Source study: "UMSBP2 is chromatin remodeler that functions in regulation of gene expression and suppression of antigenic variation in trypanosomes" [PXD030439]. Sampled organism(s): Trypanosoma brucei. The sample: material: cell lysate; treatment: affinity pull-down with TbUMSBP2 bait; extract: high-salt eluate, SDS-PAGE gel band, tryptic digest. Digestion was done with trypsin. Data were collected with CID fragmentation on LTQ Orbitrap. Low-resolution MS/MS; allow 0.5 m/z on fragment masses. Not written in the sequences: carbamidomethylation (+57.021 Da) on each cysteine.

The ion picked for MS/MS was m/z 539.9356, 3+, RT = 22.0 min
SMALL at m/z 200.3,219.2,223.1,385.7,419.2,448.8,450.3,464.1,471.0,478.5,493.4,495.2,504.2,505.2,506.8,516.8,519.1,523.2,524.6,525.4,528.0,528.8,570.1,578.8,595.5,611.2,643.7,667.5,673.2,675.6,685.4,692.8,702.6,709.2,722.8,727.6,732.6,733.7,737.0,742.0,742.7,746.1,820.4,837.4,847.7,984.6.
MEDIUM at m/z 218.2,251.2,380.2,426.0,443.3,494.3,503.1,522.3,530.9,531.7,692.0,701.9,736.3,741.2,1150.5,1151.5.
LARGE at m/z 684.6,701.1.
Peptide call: HLFTDRDVTAEDAK
Confidence in the match: firm, 99%
Close rivals: none in contention
Molecular formula: C69H108N20O25 | Monoisotopic mass: 1616.7794 Da | Error: +3.4 ppm | Intensity explained: 54% | Bonds covered: 7 of 13 | From protein: Eukaryotic translation initiation factor 3 subunit L (Tb10.70.2570, Q38BD7) | Protein positions: 88-101 | Organism: Trypanosoma brucei | Order taken from the database: F3-D5, R6-D7, T9-D12
Assignments:
218.2 → y2 +AK
503.1 → y9(2+)
684.6 → y12(2+) +FTD
741.2 → y13(2+) +L
251.2 → b2 +HL
443.3 → b7(2+)
984.6 → b8 +V
701.1 → b12(2+)
736.3 → b13(2+) +A
380.2 → b3-18
692.0 → b12-18(2+)
223.1 → a2